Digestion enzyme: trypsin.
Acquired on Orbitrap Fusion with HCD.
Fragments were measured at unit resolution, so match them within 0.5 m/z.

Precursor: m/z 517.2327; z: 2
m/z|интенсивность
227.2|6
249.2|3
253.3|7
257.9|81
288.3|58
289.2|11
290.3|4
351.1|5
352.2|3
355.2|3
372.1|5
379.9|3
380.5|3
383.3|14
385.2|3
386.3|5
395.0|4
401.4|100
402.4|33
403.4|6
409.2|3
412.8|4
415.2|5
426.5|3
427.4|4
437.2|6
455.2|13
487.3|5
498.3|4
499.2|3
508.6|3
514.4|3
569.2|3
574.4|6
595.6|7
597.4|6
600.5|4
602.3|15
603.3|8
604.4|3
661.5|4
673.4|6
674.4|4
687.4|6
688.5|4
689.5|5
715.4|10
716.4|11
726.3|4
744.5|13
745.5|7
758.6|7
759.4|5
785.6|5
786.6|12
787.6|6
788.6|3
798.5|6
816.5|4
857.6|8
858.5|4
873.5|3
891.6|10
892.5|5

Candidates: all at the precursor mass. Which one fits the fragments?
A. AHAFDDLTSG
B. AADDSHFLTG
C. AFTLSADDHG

B (AADDSHFLTG).

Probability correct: 99%
Peak labels:
- 744.5: b7
- 716.4: a7
- 891.6: y8
- 857.6: b8
- 758.6: y7-18
- 745.5: b7+i
- 597.4: b6
- 574.4: y5
- 892.5: y8+i
- 759.4: y7-18+i
- 858.5: b8+i
- 661.5: y6
- 873.5: y8-18
- 355.2: b4-18